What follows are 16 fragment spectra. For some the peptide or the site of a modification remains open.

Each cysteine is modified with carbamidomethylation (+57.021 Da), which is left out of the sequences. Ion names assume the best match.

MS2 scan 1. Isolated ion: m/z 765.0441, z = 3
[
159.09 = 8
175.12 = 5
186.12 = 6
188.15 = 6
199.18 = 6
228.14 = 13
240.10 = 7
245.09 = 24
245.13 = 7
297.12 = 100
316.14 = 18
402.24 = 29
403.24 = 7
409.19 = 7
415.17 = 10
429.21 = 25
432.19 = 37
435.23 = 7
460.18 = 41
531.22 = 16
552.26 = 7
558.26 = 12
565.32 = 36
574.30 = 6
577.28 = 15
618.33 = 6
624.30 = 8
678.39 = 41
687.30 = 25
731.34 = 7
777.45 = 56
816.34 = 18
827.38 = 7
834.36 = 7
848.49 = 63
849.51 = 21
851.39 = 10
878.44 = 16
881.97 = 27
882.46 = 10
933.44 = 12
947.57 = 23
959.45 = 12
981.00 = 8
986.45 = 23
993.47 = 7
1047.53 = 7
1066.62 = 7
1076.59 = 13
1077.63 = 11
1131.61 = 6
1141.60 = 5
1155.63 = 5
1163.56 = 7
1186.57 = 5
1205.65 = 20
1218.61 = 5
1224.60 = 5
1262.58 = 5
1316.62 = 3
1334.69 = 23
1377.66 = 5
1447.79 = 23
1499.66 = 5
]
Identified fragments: -
Hits: unidentified
Observed mass: 2292.110 Da

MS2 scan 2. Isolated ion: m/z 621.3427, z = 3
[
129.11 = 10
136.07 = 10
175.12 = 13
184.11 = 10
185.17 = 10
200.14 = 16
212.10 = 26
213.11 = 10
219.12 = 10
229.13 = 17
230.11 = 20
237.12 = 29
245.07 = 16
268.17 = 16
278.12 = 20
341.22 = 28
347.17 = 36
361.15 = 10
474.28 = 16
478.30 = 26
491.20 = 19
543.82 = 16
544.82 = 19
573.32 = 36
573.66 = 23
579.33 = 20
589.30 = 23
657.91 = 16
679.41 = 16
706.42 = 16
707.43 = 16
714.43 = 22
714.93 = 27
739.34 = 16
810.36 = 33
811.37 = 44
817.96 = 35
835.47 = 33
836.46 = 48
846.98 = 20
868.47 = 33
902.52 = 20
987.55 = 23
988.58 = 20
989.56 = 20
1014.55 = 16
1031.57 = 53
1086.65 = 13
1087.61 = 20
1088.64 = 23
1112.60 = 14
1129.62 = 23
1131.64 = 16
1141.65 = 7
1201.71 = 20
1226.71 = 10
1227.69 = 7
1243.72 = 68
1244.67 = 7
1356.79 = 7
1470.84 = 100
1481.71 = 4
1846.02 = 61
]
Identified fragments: -
Hits: none found
Observed mass: 1861.006 Da

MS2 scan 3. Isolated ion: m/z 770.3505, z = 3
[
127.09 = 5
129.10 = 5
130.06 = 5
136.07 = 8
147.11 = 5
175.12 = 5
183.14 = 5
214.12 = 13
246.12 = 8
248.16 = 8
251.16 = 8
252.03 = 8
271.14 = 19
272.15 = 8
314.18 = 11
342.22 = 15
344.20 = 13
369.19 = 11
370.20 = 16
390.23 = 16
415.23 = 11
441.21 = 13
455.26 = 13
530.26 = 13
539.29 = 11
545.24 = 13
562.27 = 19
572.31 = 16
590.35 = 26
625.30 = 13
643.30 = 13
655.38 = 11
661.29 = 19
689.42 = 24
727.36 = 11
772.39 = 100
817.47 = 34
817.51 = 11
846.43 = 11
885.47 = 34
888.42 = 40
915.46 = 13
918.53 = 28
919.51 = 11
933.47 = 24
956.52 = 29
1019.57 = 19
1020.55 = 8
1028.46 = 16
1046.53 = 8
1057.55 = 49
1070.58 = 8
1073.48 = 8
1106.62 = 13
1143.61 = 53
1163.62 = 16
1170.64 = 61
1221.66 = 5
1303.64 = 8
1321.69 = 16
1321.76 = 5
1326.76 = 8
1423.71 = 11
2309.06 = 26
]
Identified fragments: -
Hits: unassigned
Observed mass: 2308.030 Da

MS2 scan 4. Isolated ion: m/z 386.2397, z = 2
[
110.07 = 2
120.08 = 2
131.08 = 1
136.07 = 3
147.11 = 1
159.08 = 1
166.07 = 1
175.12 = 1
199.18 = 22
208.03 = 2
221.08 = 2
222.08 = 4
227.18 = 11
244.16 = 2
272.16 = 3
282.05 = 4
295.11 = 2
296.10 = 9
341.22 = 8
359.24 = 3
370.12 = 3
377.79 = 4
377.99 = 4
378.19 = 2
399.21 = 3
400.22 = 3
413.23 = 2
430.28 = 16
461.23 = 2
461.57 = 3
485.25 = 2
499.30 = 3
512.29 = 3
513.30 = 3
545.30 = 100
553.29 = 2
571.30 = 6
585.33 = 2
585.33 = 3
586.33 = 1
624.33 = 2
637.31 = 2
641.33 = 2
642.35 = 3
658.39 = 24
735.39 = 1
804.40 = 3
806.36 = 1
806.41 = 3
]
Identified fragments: -
Hits: no reliable match
Observed mass: 770.465 Da

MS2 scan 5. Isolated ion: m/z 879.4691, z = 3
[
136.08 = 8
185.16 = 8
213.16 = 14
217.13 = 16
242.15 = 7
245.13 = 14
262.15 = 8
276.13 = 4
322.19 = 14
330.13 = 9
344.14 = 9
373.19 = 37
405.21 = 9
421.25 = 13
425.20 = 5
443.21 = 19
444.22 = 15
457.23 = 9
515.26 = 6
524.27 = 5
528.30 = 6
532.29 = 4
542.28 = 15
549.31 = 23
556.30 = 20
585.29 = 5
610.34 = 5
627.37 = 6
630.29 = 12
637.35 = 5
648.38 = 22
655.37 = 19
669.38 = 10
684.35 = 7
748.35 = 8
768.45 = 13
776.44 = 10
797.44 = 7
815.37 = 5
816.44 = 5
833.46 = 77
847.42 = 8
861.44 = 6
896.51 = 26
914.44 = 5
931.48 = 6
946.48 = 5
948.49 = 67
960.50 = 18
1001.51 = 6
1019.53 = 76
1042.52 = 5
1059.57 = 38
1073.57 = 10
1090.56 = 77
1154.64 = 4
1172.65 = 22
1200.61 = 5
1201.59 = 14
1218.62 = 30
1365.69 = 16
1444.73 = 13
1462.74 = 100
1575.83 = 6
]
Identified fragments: -
Hits: unknown
Observed mass: 2635.385 Da

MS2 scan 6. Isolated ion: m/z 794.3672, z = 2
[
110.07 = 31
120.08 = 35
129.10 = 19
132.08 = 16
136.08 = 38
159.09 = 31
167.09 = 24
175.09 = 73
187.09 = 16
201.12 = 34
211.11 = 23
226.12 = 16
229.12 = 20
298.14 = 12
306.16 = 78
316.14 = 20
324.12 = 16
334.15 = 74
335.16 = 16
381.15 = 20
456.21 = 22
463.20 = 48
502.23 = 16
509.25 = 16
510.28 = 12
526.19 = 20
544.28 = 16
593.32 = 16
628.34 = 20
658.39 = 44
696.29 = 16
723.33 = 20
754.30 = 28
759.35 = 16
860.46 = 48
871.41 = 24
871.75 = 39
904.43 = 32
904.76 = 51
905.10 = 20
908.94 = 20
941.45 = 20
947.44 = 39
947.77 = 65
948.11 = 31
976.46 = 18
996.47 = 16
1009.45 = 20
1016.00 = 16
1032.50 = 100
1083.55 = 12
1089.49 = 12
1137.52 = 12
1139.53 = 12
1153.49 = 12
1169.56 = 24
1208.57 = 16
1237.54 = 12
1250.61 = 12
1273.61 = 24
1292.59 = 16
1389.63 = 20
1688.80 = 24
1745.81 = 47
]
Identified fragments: -
Hits: unknown
Observed mass: 1586.720 Da

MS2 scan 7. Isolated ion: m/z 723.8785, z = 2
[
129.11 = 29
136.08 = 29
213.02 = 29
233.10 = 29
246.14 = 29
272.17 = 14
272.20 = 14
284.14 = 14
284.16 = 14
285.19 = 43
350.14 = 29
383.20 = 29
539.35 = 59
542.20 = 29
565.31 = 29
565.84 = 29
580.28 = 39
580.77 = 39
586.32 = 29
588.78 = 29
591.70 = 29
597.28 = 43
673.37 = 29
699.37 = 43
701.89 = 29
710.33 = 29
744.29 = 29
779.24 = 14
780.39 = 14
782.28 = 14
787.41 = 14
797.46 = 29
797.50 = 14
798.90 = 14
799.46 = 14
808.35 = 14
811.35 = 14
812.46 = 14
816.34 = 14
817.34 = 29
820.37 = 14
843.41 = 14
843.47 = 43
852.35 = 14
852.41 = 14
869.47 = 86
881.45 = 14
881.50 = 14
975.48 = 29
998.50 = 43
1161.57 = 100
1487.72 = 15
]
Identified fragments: -
Hits: not identified
Observed mass: 1445.742 Da

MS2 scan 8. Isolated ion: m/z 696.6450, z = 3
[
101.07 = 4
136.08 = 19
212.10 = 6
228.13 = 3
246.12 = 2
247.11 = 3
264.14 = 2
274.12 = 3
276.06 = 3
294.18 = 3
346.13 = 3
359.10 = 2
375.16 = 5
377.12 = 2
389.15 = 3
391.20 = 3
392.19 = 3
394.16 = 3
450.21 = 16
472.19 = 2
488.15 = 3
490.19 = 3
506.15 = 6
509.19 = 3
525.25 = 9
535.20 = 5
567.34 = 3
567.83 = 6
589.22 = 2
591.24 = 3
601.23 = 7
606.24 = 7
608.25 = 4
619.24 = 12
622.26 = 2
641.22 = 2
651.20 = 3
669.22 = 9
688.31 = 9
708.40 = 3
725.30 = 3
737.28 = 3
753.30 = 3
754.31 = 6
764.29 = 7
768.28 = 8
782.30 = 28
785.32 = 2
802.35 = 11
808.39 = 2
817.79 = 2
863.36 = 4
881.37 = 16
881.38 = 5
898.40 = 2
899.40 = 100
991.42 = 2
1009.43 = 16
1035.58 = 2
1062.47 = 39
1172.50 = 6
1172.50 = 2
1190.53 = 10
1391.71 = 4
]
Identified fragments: -
Hits: unassigned
Observed mass: 2086.913 Da

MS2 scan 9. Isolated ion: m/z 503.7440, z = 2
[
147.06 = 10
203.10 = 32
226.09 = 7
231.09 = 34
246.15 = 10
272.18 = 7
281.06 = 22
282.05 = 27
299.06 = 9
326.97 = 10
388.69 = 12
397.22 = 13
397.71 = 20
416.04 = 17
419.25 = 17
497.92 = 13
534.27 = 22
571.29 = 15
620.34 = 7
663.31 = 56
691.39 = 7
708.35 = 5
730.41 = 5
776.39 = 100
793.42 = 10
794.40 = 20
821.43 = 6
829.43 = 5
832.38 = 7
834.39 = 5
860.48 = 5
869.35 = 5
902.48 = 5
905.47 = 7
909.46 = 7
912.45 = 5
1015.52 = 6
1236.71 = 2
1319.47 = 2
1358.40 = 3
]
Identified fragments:
ion	m/z
y3 +FPR	419.25
y4 +D	534.27
y5 +E	663.31
y6 +I	776.39
b2 +TE	231.09
b7	832.38
a2	203.10
Hits:
  TEIEDFPR [probable]
PTMs: none | Intensity explained: 46% | Observed mass: 1005.473 Da

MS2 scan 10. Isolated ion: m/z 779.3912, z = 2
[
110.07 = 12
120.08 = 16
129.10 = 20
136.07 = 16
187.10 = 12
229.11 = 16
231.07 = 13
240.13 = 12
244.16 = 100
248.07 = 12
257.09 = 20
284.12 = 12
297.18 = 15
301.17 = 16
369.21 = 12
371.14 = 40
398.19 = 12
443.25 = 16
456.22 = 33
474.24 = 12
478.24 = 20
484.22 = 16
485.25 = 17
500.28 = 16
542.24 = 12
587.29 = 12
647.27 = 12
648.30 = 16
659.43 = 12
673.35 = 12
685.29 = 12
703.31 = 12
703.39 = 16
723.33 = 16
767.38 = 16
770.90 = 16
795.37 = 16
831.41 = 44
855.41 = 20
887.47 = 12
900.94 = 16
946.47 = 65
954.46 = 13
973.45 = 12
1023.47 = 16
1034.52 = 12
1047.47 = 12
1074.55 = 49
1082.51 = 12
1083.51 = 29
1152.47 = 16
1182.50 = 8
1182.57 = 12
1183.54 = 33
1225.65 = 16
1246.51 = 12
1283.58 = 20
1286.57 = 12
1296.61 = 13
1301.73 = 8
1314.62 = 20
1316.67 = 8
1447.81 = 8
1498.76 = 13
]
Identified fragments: -
Hits: unidentified
Observed mass: 1556.768 Da

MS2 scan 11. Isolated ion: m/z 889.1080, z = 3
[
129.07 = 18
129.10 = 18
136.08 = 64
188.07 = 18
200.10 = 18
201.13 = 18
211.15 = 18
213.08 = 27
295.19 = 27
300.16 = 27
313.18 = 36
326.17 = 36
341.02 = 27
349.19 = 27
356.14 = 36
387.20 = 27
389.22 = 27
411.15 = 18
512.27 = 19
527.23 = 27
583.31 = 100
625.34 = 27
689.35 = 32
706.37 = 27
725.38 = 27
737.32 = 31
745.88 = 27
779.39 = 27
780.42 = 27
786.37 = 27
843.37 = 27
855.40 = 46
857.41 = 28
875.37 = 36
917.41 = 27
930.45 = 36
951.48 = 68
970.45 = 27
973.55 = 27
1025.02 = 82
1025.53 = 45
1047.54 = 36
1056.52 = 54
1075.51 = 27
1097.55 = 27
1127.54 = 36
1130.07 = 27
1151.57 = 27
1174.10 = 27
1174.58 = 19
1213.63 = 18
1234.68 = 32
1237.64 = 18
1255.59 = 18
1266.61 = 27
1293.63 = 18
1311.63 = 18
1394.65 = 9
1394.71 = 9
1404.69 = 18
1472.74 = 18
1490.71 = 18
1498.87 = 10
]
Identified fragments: -
Hits: none found
Observed mass: 2664.302 Da

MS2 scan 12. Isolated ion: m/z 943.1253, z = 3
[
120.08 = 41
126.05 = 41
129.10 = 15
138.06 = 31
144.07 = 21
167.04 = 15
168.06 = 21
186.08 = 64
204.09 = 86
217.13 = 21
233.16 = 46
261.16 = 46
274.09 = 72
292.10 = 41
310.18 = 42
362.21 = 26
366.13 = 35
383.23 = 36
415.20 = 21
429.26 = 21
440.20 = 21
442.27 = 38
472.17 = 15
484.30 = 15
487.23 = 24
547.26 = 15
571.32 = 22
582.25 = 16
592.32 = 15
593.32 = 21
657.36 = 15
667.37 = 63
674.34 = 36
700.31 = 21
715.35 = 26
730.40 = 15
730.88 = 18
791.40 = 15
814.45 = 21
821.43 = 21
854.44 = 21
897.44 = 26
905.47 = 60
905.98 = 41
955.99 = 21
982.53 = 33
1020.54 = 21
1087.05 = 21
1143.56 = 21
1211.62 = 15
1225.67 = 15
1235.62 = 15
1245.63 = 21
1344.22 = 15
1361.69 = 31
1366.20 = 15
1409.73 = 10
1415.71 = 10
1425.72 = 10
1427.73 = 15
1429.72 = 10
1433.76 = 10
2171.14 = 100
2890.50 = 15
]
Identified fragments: -
Hits: none found
Observed mass: 2826.354 Da

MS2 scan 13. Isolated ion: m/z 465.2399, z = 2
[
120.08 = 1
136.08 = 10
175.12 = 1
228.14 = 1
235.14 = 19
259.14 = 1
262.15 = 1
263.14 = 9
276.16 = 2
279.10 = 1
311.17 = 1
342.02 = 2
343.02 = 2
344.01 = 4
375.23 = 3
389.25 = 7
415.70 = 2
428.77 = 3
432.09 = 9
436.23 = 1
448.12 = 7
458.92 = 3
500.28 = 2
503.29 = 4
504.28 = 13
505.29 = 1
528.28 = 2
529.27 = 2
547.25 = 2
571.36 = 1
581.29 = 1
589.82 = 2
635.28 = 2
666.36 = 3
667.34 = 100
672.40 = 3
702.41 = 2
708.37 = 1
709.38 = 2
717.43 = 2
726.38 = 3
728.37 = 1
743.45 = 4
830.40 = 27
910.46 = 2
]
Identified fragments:
ion	m/z
y1 +R	175.12
y2 +T	276.16
y3 +L	389.25
y4 +D	504.28
y5 +Y	667.34
y6 +Y	830.40
y6^2	415.70
b2 +VY	263.14
y2-NH3	259.14
a2	235.14
internal YD	279.10
immonium Y	136.08
Hits:
  VYYDLTR [probable]
PTMs: none | Intensity explained: 70% | Observed mass: 928.465 Da

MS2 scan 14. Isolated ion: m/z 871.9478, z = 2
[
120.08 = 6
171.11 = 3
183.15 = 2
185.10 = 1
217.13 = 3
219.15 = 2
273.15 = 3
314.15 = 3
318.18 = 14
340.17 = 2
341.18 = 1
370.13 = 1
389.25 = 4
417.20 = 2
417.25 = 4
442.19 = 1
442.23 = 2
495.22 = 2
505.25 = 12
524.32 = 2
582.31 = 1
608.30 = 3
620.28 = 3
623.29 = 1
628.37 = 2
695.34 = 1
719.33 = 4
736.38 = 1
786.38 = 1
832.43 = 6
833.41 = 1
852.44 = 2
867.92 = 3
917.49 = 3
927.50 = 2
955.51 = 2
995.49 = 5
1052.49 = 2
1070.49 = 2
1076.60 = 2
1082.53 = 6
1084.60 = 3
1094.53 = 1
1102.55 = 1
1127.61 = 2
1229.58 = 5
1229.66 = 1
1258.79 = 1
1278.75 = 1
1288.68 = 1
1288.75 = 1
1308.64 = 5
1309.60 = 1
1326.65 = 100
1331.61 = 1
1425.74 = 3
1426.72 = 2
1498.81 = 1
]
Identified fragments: -
Hits: not identified
Observed mass: 1741.881 Da

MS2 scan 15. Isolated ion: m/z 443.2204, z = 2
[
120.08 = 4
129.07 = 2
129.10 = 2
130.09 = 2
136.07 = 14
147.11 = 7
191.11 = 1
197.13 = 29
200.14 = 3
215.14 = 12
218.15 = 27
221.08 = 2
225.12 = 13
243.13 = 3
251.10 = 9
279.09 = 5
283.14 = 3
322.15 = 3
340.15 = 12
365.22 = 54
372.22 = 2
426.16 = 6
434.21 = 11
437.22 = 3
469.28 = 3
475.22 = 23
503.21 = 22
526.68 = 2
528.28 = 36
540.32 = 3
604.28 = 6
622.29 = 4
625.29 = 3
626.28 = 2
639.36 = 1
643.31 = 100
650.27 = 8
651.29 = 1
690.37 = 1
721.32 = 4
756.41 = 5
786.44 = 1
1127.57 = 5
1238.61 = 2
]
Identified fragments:
ion	m/z
y1 +K	147.11
y2 +A	218.15
y3 +F	365.22
y4 +Y	528.28
y5 +D	643.31
y5^2	322.15
y6 +L	756.41
b2 +EL	243.13
y1-H2O	129.10
y1-NH3	130.09
y2-H2O	200.14
y5-H2O	625.29
y5-NH3	626.28
b2-H2O	225.12
b3-H2O	340.15
b4-H2O	503.21
b5-H2O	650.27
b6-H2O	721.32
a2	215.14
parent-H2O^2	434.21
internal DY	279.09
internal DYF	426.16
immonium F	120.08
immonium Y	136.07
Hits:
  ELDYFAK [confident]
PTMs: none | Intensity explained: 77% | Organism: Sus scrofa | Observed mass: 884.426 Da

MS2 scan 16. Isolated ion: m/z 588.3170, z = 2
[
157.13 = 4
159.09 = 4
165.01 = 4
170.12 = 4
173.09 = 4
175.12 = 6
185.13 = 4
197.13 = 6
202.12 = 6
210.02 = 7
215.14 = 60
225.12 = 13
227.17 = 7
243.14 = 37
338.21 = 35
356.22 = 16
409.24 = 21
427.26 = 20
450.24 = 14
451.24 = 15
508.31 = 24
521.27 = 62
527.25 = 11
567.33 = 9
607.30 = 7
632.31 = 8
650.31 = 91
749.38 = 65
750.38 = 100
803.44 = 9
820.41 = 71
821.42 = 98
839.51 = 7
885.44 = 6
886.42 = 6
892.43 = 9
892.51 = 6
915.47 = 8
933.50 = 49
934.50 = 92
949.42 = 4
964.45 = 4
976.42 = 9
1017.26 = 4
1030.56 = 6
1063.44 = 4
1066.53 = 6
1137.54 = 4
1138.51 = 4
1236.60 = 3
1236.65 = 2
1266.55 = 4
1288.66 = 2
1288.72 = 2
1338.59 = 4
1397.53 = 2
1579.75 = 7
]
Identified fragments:
ion	m/z
y6	749.38
y7 +A	820.41
y8 +L	933.50
b2 +EL	243.14
b3 +L	356.22
b4 +A	427.26
b7 +FQT	803.44
b2-H2O	225.12
b3-H2O	338.21
b4-H2O	409.24
a2	215.14
Hits:
  ELLAFQTPEK [possible]
Observed mass: 1174.619 Da

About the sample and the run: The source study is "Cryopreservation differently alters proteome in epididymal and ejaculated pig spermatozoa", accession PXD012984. Organism(s): Sus scrofa domesticus. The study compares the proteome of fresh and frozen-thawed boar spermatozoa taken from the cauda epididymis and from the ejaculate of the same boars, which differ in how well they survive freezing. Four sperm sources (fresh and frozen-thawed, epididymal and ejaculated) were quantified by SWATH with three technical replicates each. Sample details: material: spermatozoa. The digestion used trypsin. What were the spectra measured on? TripleTOF 5600.